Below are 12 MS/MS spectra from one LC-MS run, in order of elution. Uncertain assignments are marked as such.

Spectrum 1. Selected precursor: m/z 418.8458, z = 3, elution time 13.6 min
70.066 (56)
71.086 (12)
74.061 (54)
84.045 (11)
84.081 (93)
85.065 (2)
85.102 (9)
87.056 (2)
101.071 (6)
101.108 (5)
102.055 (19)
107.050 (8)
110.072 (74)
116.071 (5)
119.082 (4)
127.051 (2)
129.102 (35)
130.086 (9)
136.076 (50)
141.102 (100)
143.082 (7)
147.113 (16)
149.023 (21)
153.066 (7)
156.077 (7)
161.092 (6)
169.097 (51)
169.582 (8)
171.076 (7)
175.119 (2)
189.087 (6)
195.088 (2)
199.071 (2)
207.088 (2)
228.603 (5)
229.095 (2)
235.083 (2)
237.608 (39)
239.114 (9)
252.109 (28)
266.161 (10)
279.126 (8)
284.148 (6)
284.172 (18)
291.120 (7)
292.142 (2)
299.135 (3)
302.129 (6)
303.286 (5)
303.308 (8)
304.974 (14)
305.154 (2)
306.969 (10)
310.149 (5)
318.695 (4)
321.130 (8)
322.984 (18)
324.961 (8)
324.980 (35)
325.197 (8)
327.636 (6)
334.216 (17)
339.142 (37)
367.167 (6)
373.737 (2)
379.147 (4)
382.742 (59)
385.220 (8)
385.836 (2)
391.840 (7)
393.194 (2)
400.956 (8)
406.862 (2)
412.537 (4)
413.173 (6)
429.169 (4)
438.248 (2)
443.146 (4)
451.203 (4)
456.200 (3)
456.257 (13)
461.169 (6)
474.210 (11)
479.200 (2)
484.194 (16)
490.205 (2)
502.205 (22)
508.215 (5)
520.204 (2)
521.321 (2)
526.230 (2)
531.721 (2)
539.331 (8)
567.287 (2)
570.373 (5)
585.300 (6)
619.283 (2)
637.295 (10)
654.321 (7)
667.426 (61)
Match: KSTQETHC[Methylthio]M[Oxidation]K [low, 60%]
Matched peaks: y1++ 74.061 | immonium E-H2O 84.045 | immonium K-NH3 84.081 | immonium Q 101.071 | a1 101.108 | immonium E 102.055 | immonium H 110.072 | y1-H2O 129.102 | y1-NH3 130.086 | y1 147.113 | y3-CH4SO 379.147 | precursor-NH3+++ 413.173 | y3 443.146 | y7-NH3++ 461.169 | y8++ 520.204

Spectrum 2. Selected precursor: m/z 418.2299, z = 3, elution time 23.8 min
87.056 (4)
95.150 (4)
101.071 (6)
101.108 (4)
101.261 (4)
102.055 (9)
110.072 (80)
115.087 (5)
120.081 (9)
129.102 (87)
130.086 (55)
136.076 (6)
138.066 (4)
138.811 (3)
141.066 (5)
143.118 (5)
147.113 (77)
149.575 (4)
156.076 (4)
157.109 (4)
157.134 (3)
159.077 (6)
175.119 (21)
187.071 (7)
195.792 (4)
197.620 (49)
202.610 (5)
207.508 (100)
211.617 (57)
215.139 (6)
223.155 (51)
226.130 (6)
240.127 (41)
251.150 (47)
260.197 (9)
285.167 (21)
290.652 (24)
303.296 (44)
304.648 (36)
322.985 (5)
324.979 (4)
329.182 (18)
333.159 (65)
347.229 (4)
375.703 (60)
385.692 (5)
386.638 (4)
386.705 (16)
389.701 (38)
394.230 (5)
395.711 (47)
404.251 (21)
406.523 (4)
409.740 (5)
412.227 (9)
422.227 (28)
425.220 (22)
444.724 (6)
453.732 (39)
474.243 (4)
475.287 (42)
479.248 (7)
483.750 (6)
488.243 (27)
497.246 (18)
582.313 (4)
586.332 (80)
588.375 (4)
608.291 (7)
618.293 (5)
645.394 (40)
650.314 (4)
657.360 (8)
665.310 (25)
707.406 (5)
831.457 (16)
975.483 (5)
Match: RQHGEGLAGSLK [high, 99%]
Matched peaks: immonium Q 101.071 | immonium K 101.108 | immonium E 102.055 | immonium H 110.072 | y1-H2O 129.102 | y1-NH3 130.086 | y1 147.113 | internal-GE-CO 159.077 | internal-GE 187.071 | b3-H2O++ 202.610 | b3++ 211.617 | b4++ 240.127 | y2 260.197 | b2 285.167 | b5++ 304.648 | internal-LAGS 329.182 | b6++ 333.159 | y3 347.229 | b7++ 389.701 | a3 394.230 | y4 404.251 | precursor-H2O+++ 412.227 | b3 422.227 | b8++ 425.220 | b9-H2O++ 444.724 | b9++ 453.732 | y5 475.287 | b4 479.248 | b10-H2O++ 488.243 | b10++ 497.246 | y6 588.375 | b5 608.291 | y7 645.394 | b6 665.310 | y9 831.457 | b10-H2O 975.483

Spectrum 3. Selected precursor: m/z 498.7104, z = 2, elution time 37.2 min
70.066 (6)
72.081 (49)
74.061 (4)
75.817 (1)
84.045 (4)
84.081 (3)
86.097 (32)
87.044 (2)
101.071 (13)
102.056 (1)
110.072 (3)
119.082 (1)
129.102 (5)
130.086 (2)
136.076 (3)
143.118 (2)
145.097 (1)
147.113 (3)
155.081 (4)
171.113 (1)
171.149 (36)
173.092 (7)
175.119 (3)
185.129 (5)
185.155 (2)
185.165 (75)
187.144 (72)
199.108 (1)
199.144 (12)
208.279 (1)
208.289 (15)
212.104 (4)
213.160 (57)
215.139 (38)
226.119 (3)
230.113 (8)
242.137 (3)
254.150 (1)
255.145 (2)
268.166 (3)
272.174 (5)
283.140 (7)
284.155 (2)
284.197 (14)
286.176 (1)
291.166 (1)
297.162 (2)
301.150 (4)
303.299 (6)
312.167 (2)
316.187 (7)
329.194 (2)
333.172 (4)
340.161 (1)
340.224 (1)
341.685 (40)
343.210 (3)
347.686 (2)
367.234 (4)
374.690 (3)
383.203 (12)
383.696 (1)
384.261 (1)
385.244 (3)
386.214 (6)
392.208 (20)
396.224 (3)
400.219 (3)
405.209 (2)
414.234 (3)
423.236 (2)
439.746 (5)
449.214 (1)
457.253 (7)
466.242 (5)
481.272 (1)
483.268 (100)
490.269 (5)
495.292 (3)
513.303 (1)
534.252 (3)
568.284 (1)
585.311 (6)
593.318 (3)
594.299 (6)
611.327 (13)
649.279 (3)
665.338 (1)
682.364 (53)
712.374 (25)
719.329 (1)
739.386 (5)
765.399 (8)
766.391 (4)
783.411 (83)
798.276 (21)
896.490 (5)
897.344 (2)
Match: VVC[Methylthio]DENGSK [fairly high, 90%]
Matched peaks: immonium V 72.081 | immonium E-H2O 84.045 | immonium K-NH3 84.081 | immonium E 102.056 | y1-H2O 129.102 | y1-NH3 130.086 | y1 147.113 | a2 171.149 | b2 199.144 | y3 291.166 | y4 405.209 | y5 534.252 | y6 649.279 | y7 798.276 | y8 897.344
Further peaks fit a co-eluting peptide: VLATQPGPGR, charge 2, m/z 498.29; its peaks: y1 175.119 | b2 213.160 | b3 284.197 | y3 329.194 | b4 385.244 | y4 386.214 | y5 483.268 | b5 513.303 | y6 611.327 | y7 712.374 | y8 783.411 | y9 896.490

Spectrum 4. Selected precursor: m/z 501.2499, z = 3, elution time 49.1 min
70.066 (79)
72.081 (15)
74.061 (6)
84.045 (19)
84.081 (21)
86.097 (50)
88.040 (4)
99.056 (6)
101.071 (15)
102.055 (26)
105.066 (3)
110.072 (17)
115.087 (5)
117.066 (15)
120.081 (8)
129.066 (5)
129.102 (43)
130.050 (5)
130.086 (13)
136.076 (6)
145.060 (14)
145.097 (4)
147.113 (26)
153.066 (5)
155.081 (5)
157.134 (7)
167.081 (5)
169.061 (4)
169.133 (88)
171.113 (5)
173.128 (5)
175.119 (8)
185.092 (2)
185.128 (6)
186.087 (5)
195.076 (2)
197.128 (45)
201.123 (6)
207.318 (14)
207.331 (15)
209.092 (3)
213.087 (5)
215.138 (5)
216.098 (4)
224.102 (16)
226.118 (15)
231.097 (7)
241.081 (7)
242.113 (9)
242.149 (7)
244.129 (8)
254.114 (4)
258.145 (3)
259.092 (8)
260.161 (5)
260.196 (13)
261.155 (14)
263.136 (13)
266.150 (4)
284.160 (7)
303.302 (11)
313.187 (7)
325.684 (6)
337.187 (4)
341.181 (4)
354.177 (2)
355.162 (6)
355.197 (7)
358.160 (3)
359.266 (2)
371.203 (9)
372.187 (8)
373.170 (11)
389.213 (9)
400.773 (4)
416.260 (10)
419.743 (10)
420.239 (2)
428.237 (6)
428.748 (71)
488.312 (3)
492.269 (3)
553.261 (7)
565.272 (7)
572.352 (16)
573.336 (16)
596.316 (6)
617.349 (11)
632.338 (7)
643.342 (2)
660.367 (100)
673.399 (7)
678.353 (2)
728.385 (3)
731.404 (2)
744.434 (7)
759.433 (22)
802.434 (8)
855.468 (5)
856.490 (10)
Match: DKEPTEGQEEVLK [high, 99%]
Matched peaks: immonium P 70.066 | immonium V 72.081 | y1++ 74.061 | immonium E-H2O 84.045 | immonium K-NH3 84.081 | immonium L/I 86.097 | a1 88.040 | immonium Q 101.071 | immonium E 102.055 | y1-H2O 129.102 | y1-NH3 130.086 | y1 147.113 | b2-H2O 226.118 | b2 244.129 | y2 260.196 | internal-KEP-H2O 337.187 | b3-H2O 355.162 | internal-KEP 355.197 | internal-EEV 358.160 | y3 359.266 | b3 373.170 | y4 488.312 | b5-H2O 553.261 | y5 617.349 | y6-NH3 728.385 | y7 802.434
Further peaks fit a co-eluting peptide: EEATGVLQR, charge 2, m/z 501.76; its peaks: y1 175.119 | b2 259.092 | y3 416.260 | y5 572.352 | y6 673.399 | y7 744.434

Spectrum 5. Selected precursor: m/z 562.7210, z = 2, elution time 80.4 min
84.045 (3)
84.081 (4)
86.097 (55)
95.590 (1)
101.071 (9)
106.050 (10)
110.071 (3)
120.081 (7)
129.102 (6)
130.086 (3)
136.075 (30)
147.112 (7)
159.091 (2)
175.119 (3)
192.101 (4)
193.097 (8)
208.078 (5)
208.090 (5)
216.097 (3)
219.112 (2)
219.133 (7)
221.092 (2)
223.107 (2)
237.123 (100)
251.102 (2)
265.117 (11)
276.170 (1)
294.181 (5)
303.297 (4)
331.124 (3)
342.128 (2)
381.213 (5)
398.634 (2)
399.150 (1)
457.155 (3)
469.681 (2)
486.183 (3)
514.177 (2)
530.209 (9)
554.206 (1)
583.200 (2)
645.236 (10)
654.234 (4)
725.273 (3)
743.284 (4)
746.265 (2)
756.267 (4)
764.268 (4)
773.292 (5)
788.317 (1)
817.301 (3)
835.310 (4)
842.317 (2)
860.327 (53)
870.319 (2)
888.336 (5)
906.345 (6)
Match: TYSQDC[Methylthio]SFK [high, 99%]
Matched peaks: immonium Q-NH3 84.045 | immonium K-NH3 84.081 | immonium Q 101.071 | immonium F 120.081 | y1-H2O 129.102 | y1-NH3 130.086 | immonium Y 136.075 | y1 147.112 | internal-SQ 216.097 | internal-YS-CO 223.107 | a2 237.123 | internal-YS 251.102 | b2 265.117 | y2-H2O 276.170 | y2 294.181 | internal-SQD 331.124 | y3 381.213 | y4 530.209 | precursor-NH3++ 554.206 | y5 645.236 | y6-NH3 756.267 | y6 773.292 | y7-H2O 842.317 | y7 860.327

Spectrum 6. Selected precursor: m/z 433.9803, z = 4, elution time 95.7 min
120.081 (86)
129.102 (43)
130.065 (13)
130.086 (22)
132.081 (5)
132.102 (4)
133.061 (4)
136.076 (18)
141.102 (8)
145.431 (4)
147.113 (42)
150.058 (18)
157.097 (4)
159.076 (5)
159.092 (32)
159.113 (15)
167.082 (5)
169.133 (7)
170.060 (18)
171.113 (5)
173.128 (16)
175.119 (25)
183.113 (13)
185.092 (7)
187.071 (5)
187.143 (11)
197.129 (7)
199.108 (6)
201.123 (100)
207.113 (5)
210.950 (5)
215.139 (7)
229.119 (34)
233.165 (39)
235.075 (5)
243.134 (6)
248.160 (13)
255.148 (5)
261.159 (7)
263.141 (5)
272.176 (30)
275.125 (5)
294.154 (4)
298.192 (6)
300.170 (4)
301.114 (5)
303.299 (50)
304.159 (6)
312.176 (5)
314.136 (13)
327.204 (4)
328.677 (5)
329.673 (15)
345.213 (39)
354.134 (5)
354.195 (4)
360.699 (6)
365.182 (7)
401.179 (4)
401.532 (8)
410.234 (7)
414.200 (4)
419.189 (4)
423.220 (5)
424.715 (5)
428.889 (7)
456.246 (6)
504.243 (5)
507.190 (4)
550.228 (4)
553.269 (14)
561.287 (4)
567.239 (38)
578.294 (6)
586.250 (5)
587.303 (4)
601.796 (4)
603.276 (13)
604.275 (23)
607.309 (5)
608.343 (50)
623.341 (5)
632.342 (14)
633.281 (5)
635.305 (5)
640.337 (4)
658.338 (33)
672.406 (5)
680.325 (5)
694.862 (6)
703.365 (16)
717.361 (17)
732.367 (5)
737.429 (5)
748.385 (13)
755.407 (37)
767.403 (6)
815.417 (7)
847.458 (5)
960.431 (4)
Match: DLVGVGHHFLPSEPTK [high, 99%]
Matched peaks: immonium F 120.081 | y1-H2O 129.102 | y1-NH3 130.086 | y1 147.113 | a2 201.123 | b2 229.119 | y2 248.160 | internal-VGH 294.154 | internal-PSE 314.136 | y3-H2O 327.204 | y6++ 329.673 | y3 345.213 | y4-H2O 456.246 | y5 561.287 | y6 658.338 | y13++ 703.365 | b8 815.417

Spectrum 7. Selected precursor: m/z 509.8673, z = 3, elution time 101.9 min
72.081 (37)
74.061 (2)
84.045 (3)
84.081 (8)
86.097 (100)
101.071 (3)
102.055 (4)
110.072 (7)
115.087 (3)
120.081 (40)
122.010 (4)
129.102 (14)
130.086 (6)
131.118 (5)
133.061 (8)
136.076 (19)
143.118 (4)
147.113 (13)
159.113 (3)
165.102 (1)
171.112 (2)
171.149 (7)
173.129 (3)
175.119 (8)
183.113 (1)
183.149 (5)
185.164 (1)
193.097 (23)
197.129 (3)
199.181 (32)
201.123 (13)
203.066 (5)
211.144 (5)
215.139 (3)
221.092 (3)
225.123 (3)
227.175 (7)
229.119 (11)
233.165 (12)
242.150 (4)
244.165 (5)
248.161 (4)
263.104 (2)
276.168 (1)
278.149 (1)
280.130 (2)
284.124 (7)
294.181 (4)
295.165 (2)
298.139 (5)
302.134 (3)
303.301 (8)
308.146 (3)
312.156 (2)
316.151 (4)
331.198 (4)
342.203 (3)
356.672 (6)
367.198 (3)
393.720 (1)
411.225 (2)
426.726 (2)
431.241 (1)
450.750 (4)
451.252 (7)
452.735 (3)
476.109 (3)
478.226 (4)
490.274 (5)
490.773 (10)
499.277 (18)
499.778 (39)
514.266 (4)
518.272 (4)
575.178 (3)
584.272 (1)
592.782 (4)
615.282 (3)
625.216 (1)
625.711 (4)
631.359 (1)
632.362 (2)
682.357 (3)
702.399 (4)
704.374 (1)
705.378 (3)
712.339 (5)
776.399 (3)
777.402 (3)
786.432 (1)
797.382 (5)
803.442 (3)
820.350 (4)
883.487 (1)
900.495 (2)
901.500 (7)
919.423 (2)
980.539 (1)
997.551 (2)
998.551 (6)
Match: LFQEC[Methylthio]C[Methylthio]PHSTDR [medium, 80%]
Matched peaks: immonium T 74.061 | immonium E-H2O 84.045 | immonium L/I 86.097 | immonium Q 101.071 | immonium E 102.055 | immonium H 110.072 | immonium F 120.081 | y1 175.119 | a2 233.165 | y5++ 308.146 | y6++ 356.672 | y4 478.226 | y5 615.282 | y10-H2O++ 625.216 | y10-NH3++ 625.711 | y6 712.339
Further peaks fit a co-eluting peptide: LLDSVPPTAISHFK, charge 3, m/z 508.95; its peaks: y1 147.113 | b2 227.175 | y2 294.181 | b3 342.203 | y3 431.241 | y4 518.272 | y5 631.359 | y6 702.399 | y7 803.442 | y8 900.495 | y9 997.551

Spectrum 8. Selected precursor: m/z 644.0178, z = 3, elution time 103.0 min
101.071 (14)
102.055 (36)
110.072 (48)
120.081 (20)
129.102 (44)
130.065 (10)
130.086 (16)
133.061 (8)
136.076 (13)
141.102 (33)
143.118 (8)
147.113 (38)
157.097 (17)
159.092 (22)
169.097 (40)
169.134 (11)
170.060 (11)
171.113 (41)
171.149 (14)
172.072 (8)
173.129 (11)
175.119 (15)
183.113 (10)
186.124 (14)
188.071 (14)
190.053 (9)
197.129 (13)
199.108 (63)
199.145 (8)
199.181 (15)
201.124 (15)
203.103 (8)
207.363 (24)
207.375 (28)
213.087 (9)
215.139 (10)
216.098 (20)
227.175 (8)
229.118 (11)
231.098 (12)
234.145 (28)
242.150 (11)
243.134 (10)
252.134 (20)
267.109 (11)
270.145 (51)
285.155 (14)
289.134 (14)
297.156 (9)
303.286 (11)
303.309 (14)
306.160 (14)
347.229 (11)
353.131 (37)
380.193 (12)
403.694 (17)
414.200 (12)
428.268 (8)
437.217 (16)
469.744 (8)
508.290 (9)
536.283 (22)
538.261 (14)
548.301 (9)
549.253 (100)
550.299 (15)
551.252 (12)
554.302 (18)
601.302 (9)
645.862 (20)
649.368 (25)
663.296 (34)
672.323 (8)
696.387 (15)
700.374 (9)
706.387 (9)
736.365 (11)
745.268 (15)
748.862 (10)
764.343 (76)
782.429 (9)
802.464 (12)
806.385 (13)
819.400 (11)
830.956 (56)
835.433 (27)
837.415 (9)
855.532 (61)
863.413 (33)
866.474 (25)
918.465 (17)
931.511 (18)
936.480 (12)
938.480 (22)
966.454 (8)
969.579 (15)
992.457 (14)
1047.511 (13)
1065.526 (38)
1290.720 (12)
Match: TPAPATTPSHNPLANILSK [high, 99%]
Matched peaks: immonium H 110.072 | y1-H2O 129.102 | y1-NH3 130.086 | y1 147.113 | a2 171.113 | b2 199.108 | y2 234.145 | a3 242.150 | b3-H2O 252.134 | b3 270.145 | y3 347.229 | y8++ 428.268 | b11++ 538.261 | y16+++ 554.302 | y12++ 645.862 | y13++ 696.387 | y15++ 782.429 | y16++ 830.956 | y8 855.532 | y17++ 866.474 | y9 969.579 | y12 1290.720
Further peaks fit a co-eluting peptide: VGIEHIGETEVTNPVGC[Methylthio]K, charge 3, m/z 643.31; its peaks: b2 157.097 | y3 353.131 | b5 536.283 | y5 549.253 | b6 649.368 | y6 663.296 | b7 706.387 | y7 764.343 | b8 835.433 | y8 863.413 | b9 936.480 | y9 992.457 | b10 1065.526

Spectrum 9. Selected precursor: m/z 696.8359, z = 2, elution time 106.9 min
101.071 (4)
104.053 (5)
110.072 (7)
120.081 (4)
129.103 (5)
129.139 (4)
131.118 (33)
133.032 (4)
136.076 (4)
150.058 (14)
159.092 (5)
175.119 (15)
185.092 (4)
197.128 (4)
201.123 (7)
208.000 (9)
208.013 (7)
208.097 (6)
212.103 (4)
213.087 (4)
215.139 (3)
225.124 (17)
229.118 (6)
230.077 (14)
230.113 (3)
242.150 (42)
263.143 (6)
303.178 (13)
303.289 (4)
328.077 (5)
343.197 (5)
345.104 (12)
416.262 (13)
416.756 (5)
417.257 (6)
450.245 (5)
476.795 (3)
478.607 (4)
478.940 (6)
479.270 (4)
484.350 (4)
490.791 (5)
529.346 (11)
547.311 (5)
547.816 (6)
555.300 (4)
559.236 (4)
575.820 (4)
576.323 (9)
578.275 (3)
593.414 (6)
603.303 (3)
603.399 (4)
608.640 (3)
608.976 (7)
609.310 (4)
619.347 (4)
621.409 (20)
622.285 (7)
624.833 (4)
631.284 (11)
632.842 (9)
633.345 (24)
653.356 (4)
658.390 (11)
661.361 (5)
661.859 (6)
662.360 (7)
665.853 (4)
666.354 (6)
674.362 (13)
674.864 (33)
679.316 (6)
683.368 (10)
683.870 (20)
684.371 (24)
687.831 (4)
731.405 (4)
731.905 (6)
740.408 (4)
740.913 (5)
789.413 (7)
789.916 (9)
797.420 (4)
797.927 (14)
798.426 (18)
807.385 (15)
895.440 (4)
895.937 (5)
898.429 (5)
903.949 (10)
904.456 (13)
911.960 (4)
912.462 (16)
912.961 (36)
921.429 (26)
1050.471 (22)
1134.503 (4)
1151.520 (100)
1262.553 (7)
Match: LQTENC[Methylthio]ELLQR [high, 99%]
Matched peaks: immonium Q 101.071 | y1 175.119 | b2-NH3 225.124 | b2 242.150 | y2 303.178 | b3 343.197 | y3 416.262 | y4 529.346 | y10-H2O++ 631.284 | y5 658.390 | precursor-H2O++ 687.831 | y6 807.385 | y7 921.429 | y8 1050.471 | y9-NH3 1134.503 | y9 1151.520 | y10-NH3 1262.553

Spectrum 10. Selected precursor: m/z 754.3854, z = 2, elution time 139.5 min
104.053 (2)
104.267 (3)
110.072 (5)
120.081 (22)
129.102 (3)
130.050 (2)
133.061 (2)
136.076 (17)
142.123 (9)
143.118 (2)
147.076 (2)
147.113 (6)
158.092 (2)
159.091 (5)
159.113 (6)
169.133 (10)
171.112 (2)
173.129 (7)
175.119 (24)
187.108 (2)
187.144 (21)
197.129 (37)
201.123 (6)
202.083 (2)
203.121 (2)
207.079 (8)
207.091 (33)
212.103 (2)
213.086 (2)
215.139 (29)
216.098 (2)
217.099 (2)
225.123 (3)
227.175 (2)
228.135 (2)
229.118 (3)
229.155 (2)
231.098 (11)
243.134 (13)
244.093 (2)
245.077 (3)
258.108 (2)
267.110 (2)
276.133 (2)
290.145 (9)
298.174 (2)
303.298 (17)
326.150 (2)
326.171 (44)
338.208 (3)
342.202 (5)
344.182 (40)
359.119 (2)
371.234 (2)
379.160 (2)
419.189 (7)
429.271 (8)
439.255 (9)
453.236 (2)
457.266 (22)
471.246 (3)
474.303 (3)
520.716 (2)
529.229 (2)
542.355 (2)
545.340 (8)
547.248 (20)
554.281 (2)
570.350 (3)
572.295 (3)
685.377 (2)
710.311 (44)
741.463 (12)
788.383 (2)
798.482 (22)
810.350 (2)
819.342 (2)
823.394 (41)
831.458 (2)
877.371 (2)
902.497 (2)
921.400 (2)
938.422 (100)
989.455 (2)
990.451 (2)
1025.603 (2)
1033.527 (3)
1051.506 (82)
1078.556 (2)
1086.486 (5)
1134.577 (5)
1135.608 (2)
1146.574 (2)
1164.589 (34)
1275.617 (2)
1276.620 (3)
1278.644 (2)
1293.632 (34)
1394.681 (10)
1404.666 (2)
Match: LTELLDLYQEDR [high, 99%]
Matched peaks: immonium Y 136.076 | y1-NH3 158.092 | y1 175.119 | a2 187.144 | b2-H2O 197.129 | internal-LD-CO 201.123 | internal-TE-H2O 213.086 | b2 215.139 | internal-EL-H2O 225.123 | internal-LL 227.175 | internal-LD 229.118 | internal-TE 231.098 | internal-EL 243.134 | internal-ED 245.077 | internal-QE 258.108 | y2 290.145 | b3-H2O 326.171 | internal-LLD 342.202 | b3 344.182 | y3 419.189 | a4 429.271 | b4-H2O 439.255 | b4 457.266 | internal-ELLD 471.246 | a5 542.355 | y4 547.248 | b5 570.350 | b6 685.377 | y5 710.311 | y6 823.394 | y7-NH3 921.400 | y7 938.422 | y8 1051.506 | y9-H2O 1146.574 | y9 1164.589 | y10-H2O 1275.617 | y10-H2O 13C 1276.620 | y10 1293.632 | y11 1394.681

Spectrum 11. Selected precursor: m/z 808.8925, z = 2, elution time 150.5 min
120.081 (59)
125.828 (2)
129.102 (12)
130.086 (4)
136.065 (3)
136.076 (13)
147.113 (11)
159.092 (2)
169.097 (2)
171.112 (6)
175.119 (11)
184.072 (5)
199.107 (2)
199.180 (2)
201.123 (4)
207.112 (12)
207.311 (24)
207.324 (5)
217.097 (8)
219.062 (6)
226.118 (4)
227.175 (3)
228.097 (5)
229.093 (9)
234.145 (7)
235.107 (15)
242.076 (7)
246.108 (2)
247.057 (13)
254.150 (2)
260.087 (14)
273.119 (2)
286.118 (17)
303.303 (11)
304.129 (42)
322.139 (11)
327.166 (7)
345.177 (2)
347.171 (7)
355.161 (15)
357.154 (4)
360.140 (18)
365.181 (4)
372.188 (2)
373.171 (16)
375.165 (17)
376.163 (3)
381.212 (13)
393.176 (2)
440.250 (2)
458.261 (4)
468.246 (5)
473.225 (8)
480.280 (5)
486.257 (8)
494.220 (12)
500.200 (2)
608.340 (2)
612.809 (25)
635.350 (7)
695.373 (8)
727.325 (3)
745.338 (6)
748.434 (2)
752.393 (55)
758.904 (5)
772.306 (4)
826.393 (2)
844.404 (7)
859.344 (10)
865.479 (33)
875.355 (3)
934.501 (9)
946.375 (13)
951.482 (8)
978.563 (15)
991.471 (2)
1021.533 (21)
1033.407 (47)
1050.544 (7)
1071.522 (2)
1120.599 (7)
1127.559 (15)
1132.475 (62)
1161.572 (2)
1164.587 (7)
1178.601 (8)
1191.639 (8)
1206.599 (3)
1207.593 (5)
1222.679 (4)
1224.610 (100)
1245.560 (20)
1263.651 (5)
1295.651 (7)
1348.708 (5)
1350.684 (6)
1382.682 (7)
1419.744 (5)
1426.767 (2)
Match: FSSAPC[Methylthio]LLGSQVFSK [high, 99%]
Matched peaks: immonium F 120.081 | y1-H2O 129.102 | y1-NH3 130.086 | y1 147.113 | internal-AP 169.097 | internal-LG 171.112 | internal-LL-CO 199.180 | a2 207.112 | b2-H2O 217.097 | internal-PC[Methylthio]-CO 219.062 | internal-LL 227.175 | internal-SSA-H2O 228.097 | y2 234.145 | b2 235.107 | internal-SSA 246.108 | internal-PC[Methylthio] 247.057 | internal-GSQ 273.119 | b3-H2O 304.129 | b3 322.139 | internal-PC[Methylthio]L 360.140 | a4 365.181 | internal-GSQV 372.188 | b4-H2O 375.165 | y3 381.212 | b4 393.176 | internal-PC[Methylthio]LL 473.225 | y4 480.280 | y5 608.340 | y11++ 612.809 | y6 695.373 | y7 752.393 | y8 865.479 | y9 978.563 | y10 1127.559 | y11-H2O 1206.599 | y11-NH3 1207.593 | y11 1224.610 | y12 1295.651 | y13 1382.682
Further peaks fit a co-eluting peptide: TPAGLQVLNDYLADK, charge 2, m/z 809.43; its peaks: b2 199.107 | b4 327.166 | b5 440.250 | y8 951.482 | y9 1050.544 | y10 1178.601 | y12 1348.708 | y13 1419.744

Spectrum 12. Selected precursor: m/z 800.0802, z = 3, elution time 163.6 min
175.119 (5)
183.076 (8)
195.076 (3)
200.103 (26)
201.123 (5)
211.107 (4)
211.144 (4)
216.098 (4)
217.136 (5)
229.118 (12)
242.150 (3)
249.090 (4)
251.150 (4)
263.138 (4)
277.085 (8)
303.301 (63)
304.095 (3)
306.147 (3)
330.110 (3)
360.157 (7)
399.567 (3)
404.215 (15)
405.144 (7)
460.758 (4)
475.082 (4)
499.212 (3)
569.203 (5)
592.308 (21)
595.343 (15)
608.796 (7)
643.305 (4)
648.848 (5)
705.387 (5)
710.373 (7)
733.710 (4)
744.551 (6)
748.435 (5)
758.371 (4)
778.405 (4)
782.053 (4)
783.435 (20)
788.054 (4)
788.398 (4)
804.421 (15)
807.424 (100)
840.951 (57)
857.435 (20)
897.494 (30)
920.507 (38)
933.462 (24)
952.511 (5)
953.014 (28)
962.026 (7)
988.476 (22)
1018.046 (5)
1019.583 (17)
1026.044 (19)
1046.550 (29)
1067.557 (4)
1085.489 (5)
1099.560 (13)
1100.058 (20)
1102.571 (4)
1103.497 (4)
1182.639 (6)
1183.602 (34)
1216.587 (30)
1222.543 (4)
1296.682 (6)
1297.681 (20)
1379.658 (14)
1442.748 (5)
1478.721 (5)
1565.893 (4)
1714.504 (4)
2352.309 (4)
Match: LKGEDNTVMIDYVLPDFSTIK [high, 99%]
Matched peaks: b5-H2O++ 263.138 | internal-MID 360.157 | y7++ 404.215 | y8++ 460.758 | y5 595.343 | b11++ 608.796 | y6 710.373 | b7 758.371 | y7 807.424 | b8 857.435 | y8 920.507 | b9 988.476 | y9 1019.583 | y10 1182.639 | b11 1216.587 | b12 1379.658 | b13 1478.721

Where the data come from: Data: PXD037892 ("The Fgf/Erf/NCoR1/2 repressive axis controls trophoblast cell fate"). In terms of species, the sample is from Mus musculus. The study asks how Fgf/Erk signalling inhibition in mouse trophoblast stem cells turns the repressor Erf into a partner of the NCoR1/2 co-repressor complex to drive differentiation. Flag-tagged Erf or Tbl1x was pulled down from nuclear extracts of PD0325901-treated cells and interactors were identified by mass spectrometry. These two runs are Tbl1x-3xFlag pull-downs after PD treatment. Recorded for this sample: strain: TSGFP trophoblast stem cell line; material: trophoblast stem cells; genotype: Tbl1x-3xFlag overexpression; treatment: PD0325901; dose: 3 µM; extract: anti-FLAG co-immunoprecipitation of nuclear extract, on-bead digest; method: Q Exactive HF. The proteins were cleaved with trypsin. Precursors were fragmented using HCD.